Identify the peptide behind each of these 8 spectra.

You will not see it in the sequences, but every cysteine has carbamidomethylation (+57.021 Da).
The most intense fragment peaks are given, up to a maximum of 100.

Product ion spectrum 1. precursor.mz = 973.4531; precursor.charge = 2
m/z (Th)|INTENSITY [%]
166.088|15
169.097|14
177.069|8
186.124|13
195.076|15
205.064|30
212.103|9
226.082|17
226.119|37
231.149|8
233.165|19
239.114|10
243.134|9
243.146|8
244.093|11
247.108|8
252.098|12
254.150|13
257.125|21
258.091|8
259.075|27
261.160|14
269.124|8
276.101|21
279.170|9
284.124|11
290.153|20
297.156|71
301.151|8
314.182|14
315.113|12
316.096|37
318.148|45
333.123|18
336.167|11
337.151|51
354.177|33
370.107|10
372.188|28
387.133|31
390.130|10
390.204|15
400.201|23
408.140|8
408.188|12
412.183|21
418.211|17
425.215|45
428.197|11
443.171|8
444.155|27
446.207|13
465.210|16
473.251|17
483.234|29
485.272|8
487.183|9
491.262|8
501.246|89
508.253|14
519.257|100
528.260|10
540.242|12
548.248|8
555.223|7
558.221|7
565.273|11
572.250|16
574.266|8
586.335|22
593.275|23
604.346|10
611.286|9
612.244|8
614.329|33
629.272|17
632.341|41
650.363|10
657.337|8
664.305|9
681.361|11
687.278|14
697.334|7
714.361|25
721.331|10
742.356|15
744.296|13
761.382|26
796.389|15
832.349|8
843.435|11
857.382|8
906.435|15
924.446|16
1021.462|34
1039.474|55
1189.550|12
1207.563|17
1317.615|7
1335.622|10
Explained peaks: y1 +F = 166.09; y2 +I = 279.17; y5 +QM[+15.9949]G = 611.29; b2 +EN = 244.09; b3 +K = 372.19; b4 +F = 519.26; b5 +I = 632.34; b6 +E = 761.38; b7 +Y = 924.45; b8 +D = 1039.47; b10 +PA = 1207.56; b11 +Q = 1335.62; y2-H2O = 261.16; y8-CH4SO = 843.44; b2-H2O = 226.08; b3-H2O = 354.18; b4-H2O = 501.25; b5-H2O = 614.33; b7-H2O = 906.44; b8-H2O = 1021.46; b10-H2O = 1189.55; b11-H2O = 1317.62; a4 = 491.26; a5 = 604.35; internal DPA = 284.12; internal PAQ = 297.16; internal M[+15.9949]GI = 318.15; internal QM[+15.9949]G = 333.12; internal EYD-H2O = 390.13; internal FIE = 390.20; internal EYD = 408.14; internal DPAQ = 412.18; internal PAQQ = 425.22; internal QM[+15.9949]GI = 446.21; internal PAQQM[+15.9949] = 572.25; internal PAQQM[+15.9949]G = 629.27
Possible sequences:
  ENKFIEYDPAQQM[+15.9949]GIF [secure]
Error: -0.6 ppm
From protein: Putative H/ACA ribonucleoprotein complex subunit 4 (dkc-1, O17919)
Protein positions: 189-204

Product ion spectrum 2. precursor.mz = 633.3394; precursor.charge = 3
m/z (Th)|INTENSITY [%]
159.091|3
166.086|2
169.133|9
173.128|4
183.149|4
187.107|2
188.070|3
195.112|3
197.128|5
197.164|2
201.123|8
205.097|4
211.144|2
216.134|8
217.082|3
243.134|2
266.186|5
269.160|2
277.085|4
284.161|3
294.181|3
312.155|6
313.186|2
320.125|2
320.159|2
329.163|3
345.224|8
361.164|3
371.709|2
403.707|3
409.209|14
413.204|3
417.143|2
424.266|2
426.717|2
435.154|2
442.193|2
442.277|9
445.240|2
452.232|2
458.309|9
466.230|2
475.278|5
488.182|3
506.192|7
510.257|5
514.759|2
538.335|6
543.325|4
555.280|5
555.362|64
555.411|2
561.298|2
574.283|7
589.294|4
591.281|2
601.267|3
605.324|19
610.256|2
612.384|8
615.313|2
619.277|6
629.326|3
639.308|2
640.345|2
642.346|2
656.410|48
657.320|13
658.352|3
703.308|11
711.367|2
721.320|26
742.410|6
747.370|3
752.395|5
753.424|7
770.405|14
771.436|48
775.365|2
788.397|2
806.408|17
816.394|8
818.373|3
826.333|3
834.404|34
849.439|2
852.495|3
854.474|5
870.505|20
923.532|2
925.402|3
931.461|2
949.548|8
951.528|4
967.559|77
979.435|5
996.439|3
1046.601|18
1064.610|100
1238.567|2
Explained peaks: y3 +GRL = 345.22; y4 +I = 458.31; y5 +P = 555.36; y6 +T = 656.41; y7 +D = 771.44; y8 +V = 870.51; y9 +P = 967.56; y10 +P = 1064.61; b2 +SK = 216.13; b5 +AGT = 445.24; b6 +E = 574.28; b7 +M[+15.9949] = 721.32; b7 2+ = 361.16; b8 +I = 834.40; b9 +P = 931.46; b9 2+ = 466.23; b10 2+ +P = 514.76; y5-NH3 = 538.34; y7-H2O = 753.42; y8-H2O = 852.50; y9-H2O = 949.55; y9-H2O 2+ = 475.28; y10-H2O = 1046.60; b3-H2O = 269.16; b7-CH4SO = 657.32; b7-H2O = 703.31; b8-CH4SO = 770.41; b8-H2O = 816.39; a8 = 806.41; internal PV-CO = 169.13; internal IP-CO = 183.15; internal PP = 195.11; internal PV = 197.13; internal IP = 211.14; internal DT = 217.08; internal EM[+15.9949] = 277.09; internal PPV = 294.18; internal PVD = 312.16; internal PPVD = 409.21; internal PVDT = 413.20; internal PIGR = 424.27; internal GTEM[+15.9949] = 435.15; internal PPVDT = 510.26
Possible sequences:
  SKAGTEM[+15.9949]IPPVDTPIGRL [secure]
Error: -0.8 ppm
From protein: Nitrilase and fragile histidine triad fusion protein NitFhit (nft-1, O76463)
Protein positions: 147-164

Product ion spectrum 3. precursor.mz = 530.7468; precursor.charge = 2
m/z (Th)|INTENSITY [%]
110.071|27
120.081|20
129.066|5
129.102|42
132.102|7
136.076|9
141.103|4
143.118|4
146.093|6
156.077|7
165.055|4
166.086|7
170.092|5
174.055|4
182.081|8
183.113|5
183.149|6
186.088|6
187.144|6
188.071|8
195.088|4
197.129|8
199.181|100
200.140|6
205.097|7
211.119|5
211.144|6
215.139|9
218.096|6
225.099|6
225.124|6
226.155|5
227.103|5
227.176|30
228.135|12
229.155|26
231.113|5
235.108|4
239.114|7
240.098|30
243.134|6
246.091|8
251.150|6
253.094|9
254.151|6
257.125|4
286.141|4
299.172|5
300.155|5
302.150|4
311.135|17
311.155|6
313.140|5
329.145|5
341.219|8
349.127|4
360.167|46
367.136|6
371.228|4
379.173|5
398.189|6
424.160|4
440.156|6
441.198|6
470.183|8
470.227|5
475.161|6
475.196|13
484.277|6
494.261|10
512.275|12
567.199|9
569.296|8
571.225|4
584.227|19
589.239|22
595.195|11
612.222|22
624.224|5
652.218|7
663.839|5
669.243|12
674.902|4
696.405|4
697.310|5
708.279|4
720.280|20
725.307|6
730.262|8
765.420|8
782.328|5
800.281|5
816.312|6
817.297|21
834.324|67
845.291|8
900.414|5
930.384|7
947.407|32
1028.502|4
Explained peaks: y1 +F = 166.09; y3 +HG = 360.17; y4 +D = 475.20; y5 +N = 589.24; y6 +M = 720.28; y7 +N = 834.32; y8 +L = 947.41; b2 +IL = 227.18; b3 +N = 341.22; y2-H2O = 205.10; y5-H2O = 571.23; y7-H2O = 816.31; y7-NH3 = 817.30; y8-NH3 = 930.38; a2 = 199.18; internal HG = 195.09; internal LN-CO = 200.14; internal NM-CO = 218.10; internal DH-CO = 225.10; internal LN = 228.14; internal NM = 246.09; internal DH = 253.09; internal NDH = 367.14; internal NDHG = 424.16; internal NMND = 475.16; Imm-H = 110.07; Imm-F = 120.08
Possible sequences:
  ILNMNDHGF [secure]
Error: -1.6 ppm
From protein: 6-phosphogluconate dehydrogenase, decarboxylating (T25B9.9, Q17761)
Protein positions: 19-27

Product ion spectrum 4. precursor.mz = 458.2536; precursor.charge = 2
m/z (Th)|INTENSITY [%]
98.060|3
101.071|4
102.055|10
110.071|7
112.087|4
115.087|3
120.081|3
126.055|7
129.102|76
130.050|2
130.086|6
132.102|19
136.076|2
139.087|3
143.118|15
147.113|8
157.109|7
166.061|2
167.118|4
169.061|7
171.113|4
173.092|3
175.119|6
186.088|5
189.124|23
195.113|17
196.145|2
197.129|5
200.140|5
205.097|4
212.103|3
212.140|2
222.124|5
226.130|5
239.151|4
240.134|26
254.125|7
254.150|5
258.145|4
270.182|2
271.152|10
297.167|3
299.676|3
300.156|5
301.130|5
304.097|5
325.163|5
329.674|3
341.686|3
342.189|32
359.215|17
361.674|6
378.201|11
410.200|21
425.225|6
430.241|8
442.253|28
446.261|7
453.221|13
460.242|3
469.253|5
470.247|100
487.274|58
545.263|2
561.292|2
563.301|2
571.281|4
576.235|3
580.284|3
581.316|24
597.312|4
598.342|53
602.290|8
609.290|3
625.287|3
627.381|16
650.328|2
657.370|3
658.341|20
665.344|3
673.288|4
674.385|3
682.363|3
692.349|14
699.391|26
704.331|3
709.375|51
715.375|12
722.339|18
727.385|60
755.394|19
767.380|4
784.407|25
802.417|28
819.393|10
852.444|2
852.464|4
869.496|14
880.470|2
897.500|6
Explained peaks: y1 +L = 132.10; y2 +G = 189.12; y4 +KE = 446.26; b2 +RN = 271.15; b3 +A = 342.19; b4 +Q = 470.25; b5 +K = 598.34; b5 2+ = 299.68; b6 +E = 727.39; b7 +G = 784.41; y2-H2O = 171.11; y3-H2O = 300.16; b2-NH3 = 254.13; b3-NH3 = 325.16; b4-NH3 = 453.22; b5-NH3 = 581.32; b6-H2O = 709.38; b7-NH3 = 767.38; a4 = 442.25; a6 = 699.39; Imm-Q = 101.07; Imm-E = 102.06; Imm-R-NH3 = 112.09
Possible sequences:
  RNAQKEGL [secure]
Error: -0.8 ppm
From protein: Large ribosomal subunit protein uL30 (rpl-7, O01802)
Protein positions: 58-65

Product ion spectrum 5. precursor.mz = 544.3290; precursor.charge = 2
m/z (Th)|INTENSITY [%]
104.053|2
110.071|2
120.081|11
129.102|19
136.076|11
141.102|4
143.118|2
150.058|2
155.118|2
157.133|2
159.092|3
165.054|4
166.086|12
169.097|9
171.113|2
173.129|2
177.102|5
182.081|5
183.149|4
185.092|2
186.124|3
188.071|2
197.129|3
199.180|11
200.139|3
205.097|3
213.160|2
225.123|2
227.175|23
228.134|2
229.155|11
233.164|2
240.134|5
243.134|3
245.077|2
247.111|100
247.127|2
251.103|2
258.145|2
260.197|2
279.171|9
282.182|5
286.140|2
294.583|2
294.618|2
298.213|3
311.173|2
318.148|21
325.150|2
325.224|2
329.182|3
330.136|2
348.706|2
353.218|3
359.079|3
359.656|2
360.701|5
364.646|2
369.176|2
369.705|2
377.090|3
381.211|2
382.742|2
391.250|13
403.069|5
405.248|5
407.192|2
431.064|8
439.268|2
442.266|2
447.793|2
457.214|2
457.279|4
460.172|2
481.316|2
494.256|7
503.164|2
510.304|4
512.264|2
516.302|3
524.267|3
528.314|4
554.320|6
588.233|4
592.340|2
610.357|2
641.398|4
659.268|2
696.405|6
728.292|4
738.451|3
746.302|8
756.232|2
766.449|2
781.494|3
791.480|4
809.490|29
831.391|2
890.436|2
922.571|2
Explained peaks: y1 +F = 166.09; y2 +I = 279.17; b2 +AK = 200.14; b3 +E = 329.18; b4 +K = 457.28; b5 +A = 528.31; b7 +PA = 696.41; b7 2+ = 348.71; b8 +I = 809.49; b8 2+ = 405.25; b9 +I = 922.57; b3-H2O = 311.17; b4-H2O = 439.27; b5-H2O = 510.30; b8-H2O = 791.48; a8 = 781.49; Imm-F = 120.08
Possible sequences:
  AKEKAPAIIF [secure]
Error: -0.3 ppm
From protein: 26S protease regulatory subunit 6A (rpt-5, O76371)
Protein positions: 266-275

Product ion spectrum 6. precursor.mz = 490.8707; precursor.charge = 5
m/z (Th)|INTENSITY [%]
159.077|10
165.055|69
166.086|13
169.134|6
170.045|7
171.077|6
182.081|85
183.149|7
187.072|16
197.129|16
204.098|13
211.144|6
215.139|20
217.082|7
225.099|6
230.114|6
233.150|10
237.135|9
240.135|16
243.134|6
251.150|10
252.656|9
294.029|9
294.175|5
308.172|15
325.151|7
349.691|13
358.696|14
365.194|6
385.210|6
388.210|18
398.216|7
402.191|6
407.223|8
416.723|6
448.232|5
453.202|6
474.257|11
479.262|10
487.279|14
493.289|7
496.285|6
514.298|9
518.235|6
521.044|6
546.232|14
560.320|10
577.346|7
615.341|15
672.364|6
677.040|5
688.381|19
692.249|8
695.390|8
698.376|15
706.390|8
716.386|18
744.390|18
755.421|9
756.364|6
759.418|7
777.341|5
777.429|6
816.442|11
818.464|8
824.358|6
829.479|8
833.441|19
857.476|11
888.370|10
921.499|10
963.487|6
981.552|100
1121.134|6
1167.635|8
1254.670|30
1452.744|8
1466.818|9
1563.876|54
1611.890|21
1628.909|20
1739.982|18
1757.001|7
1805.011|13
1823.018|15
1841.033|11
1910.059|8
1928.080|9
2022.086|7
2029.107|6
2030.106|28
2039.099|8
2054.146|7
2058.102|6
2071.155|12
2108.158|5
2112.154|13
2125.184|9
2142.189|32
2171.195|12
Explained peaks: y1 +Y = 182.08; b5 = 514.30; b6 +T = 615.34; b7 +E = 744.39; b8 +I = 857.48; b9 2+ +K = 493.29; b14 = 1611.89; b15 +K = 1739.98; b16 +T = 1841.03; b17 +S = 1928.08; b5-H2O = 496.29; b16-H2O = 1823.02; b17-H2O = 1910.06; b18-H2O = 2039.10; a3 = 230.11; a8 = 829.48
Possible sequences:
  AGEKKTEIKQVRNEKTSELVY [secure]
Error: -0.2 ppm
From protein: Vitellogenin-6 (vit-6, P18948)
Protein positions: 296-316

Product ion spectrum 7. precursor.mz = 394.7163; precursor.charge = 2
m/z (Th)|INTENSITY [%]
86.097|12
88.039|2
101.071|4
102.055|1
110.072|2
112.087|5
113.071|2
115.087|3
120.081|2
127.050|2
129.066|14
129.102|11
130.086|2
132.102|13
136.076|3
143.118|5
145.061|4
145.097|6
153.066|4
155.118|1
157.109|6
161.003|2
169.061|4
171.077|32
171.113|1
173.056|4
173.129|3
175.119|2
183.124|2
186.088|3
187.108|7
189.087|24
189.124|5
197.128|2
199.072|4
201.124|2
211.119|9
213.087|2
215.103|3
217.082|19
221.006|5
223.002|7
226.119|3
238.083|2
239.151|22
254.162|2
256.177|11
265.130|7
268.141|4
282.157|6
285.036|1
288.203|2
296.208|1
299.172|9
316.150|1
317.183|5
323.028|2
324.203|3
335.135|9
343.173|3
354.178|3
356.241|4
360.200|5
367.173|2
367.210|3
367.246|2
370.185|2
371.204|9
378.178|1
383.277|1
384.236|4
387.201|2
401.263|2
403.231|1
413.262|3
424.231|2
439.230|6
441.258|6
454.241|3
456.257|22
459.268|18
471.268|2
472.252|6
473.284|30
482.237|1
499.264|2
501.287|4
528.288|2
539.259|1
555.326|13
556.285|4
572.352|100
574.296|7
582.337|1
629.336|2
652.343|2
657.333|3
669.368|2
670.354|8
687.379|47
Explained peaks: y1 +L = 132.10; y2 +G = 189.12; y3 +Q = 317.18; y4 +R = 473.28; y5 +V = 572.35; y6 +D = 687.38; b2 +TD = 217.08; b3 +V = 316.15; b4 +R = 472.25; b6 +QG = 657.33; y2-H2O = 171.11; y3-H2O = 299.17; y4-NH3 = 456.26; y5-NH3 = 555.33; y6-H2O = 669.37; y6-NH3 = 670.35; b2-H2O = 199.07; b4-H2O = 454.24; a2 = 189.09; a6 = 629.34; internal QG = 186.09; internal DV-CO = 187.11; internal DV = 215.10; internal VR = 256.18; internal DVR = 371.20; internal VRQ = 384.24; internal VRQG = 441.26; internal DVRQ = 499.26; Imm-L/I = 86.10; Imm-D = 88.04; Imm-Q = 101.07; Imm-R-NH3 = 112.09
Possible sequences:
  TDVRQGL [secure]
Error: -1.0 ppm
From protein: Inositol-3-phosphate synthase (inos-1, G5ED01)
Protein positions: 243-249

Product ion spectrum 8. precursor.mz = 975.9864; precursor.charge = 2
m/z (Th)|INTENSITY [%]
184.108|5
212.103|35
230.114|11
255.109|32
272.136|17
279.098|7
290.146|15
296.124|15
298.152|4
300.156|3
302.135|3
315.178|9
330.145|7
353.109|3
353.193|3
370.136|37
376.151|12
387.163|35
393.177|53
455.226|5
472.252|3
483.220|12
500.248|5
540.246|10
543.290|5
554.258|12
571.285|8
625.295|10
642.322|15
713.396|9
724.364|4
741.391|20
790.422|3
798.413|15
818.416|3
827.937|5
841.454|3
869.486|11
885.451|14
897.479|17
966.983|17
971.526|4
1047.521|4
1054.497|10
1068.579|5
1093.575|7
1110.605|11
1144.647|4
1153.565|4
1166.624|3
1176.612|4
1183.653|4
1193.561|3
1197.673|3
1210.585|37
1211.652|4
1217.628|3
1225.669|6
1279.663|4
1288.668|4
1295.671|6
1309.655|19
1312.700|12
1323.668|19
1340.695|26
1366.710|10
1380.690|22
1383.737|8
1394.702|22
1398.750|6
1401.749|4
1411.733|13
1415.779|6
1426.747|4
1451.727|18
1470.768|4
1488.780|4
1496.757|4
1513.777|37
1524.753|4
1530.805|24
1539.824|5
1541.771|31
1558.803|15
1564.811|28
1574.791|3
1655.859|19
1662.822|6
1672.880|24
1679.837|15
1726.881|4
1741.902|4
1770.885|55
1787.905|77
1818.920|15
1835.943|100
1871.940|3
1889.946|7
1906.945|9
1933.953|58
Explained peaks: y2 +NY = 296.12; y3 +P = 393.18; y4 +F = 540.25; y9 = 1054.50; y10 +V = 1153.57; y11 +G = 1210.59; y12 +V = 1309.66; y13 +A = 1380.69; y14 +A = 1451.73; y15 +L = 1564.81; y16 +D = 1679.84; y17 +R = 1835.94; b2 +DR = 272.14; b3 +D = 387.16; b4 +L = 500.25; b5 +A = 571.29; b6 +A = 642.32; b7 +V = 741.39; b8 +G = 798.41; b9 +V = 897.48; b11 +GR = 1110.61; b12 +T = 1211.65; b13 +E = 1340.70; b14 +A = 1411.73; b15 +F = 1558.80; b16 +P = 1655.86; b17 2+ +N = 885.45; y2-NH3 = 279.10; y3-NH3 = 376.15; y11-NH3 = 1193.56; y16-NH3 = 1662.82; y17-NH3 = 1818.92; b2-NH3 = 255.11; b3-NH3 = 370.14; b4-NH3 = 483.22; b5-NH3 = 554.26; b6-NH3 = 625.30; b7-NH3 = 724.36; b11-NH3 = 1093.58; b13-NH3 = 1323.67; b14-NH3 = 1394.70; b15-NH3 = 1541.77; a4 = 472.25; a5 = 543.29; a7 = 713.40; a9 = 869.49; a12 = 1183.65; a13 = 1312.70; a14 = 1383.74; a15 = 1530.81; precursor-H2O 2+ = 966.98; internal PN-CO = 184.11; internal PN = 212.10; internal DLA = 300.16; internal TEA = 302.14; internal GRT = 315.18
Possible sequences:
  DRDLAAVGVGRTEAFPNY [secure]
Error: -0.7 ppm
From protein: Cytochrome b-c1 complex subunit 1, mitochondrial (ucr-1, P98080)
Protein positions: 442-459

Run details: The sample was prepared from Caenorhabditis elegans. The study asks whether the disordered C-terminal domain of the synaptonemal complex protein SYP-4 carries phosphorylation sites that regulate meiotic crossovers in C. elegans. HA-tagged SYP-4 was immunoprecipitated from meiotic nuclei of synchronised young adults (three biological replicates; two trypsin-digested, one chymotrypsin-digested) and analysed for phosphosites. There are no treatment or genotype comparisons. The protease used was chymotrypsin.